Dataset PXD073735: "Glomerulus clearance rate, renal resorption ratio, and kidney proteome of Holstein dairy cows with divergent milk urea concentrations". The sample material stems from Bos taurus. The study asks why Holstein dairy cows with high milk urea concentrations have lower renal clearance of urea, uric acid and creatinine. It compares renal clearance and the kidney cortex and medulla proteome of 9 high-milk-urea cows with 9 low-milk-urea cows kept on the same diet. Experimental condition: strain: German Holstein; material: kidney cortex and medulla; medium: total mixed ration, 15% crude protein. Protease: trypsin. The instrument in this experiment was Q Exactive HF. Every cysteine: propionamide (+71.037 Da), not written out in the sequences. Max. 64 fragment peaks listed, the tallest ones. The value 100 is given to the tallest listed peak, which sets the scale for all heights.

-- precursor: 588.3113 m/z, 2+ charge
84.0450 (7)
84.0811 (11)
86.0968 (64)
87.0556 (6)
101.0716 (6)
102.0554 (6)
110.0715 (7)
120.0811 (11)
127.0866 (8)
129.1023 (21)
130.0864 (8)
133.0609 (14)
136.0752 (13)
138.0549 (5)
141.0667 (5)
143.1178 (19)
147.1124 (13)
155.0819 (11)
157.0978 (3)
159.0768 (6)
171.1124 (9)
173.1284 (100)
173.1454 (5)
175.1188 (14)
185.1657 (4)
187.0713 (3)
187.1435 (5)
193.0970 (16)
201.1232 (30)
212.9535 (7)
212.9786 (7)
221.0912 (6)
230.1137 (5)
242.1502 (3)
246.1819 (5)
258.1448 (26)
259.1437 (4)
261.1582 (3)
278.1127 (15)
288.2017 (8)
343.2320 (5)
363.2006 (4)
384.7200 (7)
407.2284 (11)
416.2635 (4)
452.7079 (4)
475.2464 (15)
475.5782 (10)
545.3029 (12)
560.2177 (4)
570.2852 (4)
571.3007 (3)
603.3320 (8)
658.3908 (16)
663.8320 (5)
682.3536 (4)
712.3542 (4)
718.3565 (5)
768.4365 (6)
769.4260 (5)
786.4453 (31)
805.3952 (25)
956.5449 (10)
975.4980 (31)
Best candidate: SLGLSDDEIVK (near certain)
Modified residues: none
Precursor error: -0.1 ppm
Share of listed intensity explained: 52%
Cleavages seen: 7 of 10
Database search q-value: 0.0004
Protein match: Leucine--tRNA ligase, cytoplasmic (LARS1, A0A3S5ZPT9)
Residues: 163-173
Order taken from the database: S1-L2, D7-I9
Matched peaks:
- 173.13: a2
- 86.10: imm(L/I)
- 975.50: y9
- 201.12: b2
- 258.14: b3
- 805.40: y7
- 129.10: y1-H2O
- 143.12: internal LG-CO
- 147.11: y1
- 84.08: imm(K-NH3)
- 171.11: internal LG
- 130.09: y1-NH3
- 603.33: y5
- 84.05: imm(E-H2O)
- 102.06: imm(E)
- 246.18: y2
- 718.36: y6
Likely co-fragmented peptide: GYGIQIEQIR/2 at m/z 588.82, with y1 175.12, b2 221.09, b3 278.11, y2 288.20, y3 416.26, y4 545.30, y5 658.39, y6 786.45, y8 956.54